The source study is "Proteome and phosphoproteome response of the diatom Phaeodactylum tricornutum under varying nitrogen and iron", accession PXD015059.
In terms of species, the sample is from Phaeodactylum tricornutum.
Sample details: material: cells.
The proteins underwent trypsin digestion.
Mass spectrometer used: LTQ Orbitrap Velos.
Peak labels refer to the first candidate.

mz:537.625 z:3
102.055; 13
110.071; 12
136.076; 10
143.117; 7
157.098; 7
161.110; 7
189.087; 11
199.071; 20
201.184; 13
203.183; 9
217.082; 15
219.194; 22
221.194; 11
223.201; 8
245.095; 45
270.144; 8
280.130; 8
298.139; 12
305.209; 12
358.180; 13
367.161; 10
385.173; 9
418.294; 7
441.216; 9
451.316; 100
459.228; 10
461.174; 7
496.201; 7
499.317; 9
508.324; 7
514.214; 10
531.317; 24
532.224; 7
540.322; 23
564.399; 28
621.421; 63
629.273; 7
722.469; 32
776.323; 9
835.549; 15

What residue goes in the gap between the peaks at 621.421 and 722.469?
Delta = 101.048; match: threonine (T) (residue mass 101.048).

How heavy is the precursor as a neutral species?
1609.853 Da, found by subtracting 1.00728 from the m/z and multiplying the difference by 3.

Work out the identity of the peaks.
102.055  a1
189.087  a2
199.071  b2-H2O
217.082  b2
245.095  internal PM[+15.9949]
298.139  b3-H2O
305.209  cleaved tag
358.180  internal PM[+15.9949]L
385.173  b4-H2O
451.316  y1
459.228  internal PM[+15.9949]LT
508.324  y7-CH4SO++
514.214  b5-H2O
531.317  y7-H2O++
532.224  b5
540.322  y7++
564.399  y2
621.421  y3
629.273  b6
722.469  y4
835.549  y5

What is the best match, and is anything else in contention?
  ESVSEPM[+15.9949]LTGLK[+304.2054] (prob. 0.98)

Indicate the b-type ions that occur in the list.
b2, b5 and b6.

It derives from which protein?
ATP synthase subunit alpha (PTTT1_LOCUS15819, A0A8J9S2W4), residues 158 to 169 (other genes whose proteins hold it: 1).

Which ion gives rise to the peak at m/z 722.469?
mz=722.469; ion=y4; description=the last 4 residues (TGLK), charge 1+

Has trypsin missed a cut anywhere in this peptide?
Zero.